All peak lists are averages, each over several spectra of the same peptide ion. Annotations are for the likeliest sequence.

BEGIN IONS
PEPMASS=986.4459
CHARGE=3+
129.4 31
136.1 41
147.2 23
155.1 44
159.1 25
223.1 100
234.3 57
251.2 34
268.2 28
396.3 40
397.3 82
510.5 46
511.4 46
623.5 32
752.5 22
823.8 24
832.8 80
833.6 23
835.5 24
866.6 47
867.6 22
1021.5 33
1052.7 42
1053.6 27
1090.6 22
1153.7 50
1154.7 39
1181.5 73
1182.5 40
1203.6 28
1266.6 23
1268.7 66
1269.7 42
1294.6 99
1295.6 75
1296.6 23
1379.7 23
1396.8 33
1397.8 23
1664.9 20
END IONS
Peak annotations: 136.1 immonium Y; 147.2 y1; 159.1 immonium W; 223.1 a2; 234.3 y2; 251.2 b2; 397.3 y3; 510.5 y4; 623.5 y5; 752.5 y6; 823.8 y14-H2O++; 832.8 y14++; 835.5 b7 or y20-H2O+++; 866.6 y7; 867.6 y7 isotope; 1021.5 b8; 1052.7 y8; 1053.6 y8 isotope; 1153.7 y9; 1154.7 y9 isotope; 1181.5 b9; 1182.5 b9 isotope; 1266.6 a10; 1268.7 y10; 1269.7 y10 isotope; 1294.6 b10; 1295.6 b10 isotope; 1379.7 y11-NH3; 1396.8 y11; 1397.8 y11 isotope
Proposed peptides:
1. SYADC(+57.02)THWC(+57.02)LPGLQDTWNELLYSK - near certain
Modifications: carbamidomethylation on C5 and carbamidomethylation on C9
Intensity explained: 82%

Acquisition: Sample from Zea mays. Acquired with HCD fragmentation. Fragment tolerance: 0.5 m/z.